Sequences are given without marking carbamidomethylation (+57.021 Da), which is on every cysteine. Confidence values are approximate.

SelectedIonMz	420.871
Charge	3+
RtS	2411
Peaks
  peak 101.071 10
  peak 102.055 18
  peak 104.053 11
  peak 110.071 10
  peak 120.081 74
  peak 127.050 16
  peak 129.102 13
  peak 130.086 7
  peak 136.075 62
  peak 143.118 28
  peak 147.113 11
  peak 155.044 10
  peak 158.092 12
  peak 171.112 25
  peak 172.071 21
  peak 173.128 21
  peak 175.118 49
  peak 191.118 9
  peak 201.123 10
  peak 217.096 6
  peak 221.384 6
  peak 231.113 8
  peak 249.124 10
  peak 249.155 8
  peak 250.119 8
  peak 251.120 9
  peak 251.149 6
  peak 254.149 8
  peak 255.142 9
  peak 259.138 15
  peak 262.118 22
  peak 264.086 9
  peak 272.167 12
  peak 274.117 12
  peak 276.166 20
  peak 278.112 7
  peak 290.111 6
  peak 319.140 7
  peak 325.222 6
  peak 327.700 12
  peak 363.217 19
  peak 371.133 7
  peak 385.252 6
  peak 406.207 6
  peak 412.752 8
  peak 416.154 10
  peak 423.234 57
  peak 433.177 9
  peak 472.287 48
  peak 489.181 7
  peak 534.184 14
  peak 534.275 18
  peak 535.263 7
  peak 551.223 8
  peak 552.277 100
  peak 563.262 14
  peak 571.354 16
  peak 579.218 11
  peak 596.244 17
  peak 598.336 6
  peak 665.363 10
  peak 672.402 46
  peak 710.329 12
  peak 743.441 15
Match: GNFNYIEFTR 99%
Mods: none | Calculated mass: 1259.5935 Da | Intensity explained: 51% | Cleavages seen: 8 of 9 | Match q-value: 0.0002 | Measured neutral mass: 1259.591 Da | Order not fixed by the main ion series: G1-N2
Peak annotations:
y4	552.28
imm(F)	120.08
imm(Y)	136.08
y3	423.23
y1	175.12
internal NF	262.12
b2	172.07
y2	276.17
imm(E)	102.06
b5	596.24
y2-NH3	259.14
y1-NH3	158.09
b5-NH3	579.22
internal FT	249.12
b2-NH3	155.04
b4-NH3	416.15
y5	665.36
b4	433.18
internal NY-CO	250.12
internal FT-H2O	231.11
internal NY	278.11
b3	319.14
y3-NH3	406.21

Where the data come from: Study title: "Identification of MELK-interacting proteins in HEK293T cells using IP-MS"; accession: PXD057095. Taxonomy: Homo sapiens. Recorded for this sample: strain: HEK293T; material: cell lysate; extract: anti-FLAG immunoprecipitate, 3×FLAG peptide eluate; time: 48 h after transfection. Cleaved with trypsin. MS instrument: Q Exactive HF | fragmentation: HCD.